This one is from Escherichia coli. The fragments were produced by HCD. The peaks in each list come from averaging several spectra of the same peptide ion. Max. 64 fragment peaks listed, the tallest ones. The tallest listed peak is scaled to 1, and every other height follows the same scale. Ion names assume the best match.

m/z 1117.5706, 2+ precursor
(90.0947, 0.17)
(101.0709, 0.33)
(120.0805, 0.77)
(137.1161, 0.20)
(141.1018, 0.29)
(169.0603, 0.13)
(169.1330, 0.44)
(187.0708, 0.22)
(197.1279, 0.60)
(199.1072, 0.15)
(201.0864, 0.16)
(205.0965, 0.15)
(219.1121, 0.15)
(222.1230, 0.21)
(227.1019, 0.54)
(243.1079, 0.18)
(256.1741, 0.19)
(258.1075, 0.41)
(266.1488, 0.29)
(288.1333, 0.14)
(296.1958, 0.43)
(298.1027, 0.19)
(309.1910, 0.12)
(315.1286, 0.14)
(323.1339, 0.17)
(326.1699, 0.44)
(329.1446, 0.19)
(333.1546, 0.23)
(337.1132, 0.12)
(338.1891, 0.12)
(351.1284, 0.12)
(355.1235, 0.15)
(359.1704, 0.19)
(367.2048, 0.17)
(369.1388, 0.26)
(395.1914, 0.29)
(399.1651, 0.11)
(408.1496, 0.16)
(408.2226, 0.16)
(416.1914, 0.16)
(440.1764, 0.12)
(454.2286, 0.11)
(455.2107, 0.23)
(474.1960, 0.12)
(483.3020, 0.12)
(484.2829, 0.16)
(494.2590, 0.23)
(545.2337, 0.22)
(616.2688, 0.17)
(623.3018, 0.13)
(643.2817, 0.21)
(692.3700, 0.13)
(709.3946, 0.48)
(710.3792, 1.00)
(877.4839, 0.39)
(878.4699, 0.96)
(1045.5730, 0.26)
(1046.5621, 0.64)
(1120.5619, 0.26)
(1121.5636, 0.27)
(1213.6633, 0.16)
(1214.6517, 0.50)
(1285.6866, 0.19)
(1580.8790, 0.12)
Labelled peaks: 205.0965 -> b2 +FG, 333.1546 -> b3 +Q, 643.2817 -> b7-H2O, 101.0709 -> immonium Q, 120.0805 -> immonium F
ID: FGQGEAAPVVAPAPAPAPEVQ[+0.9840]TK[+0.9840]
Reliability: 60%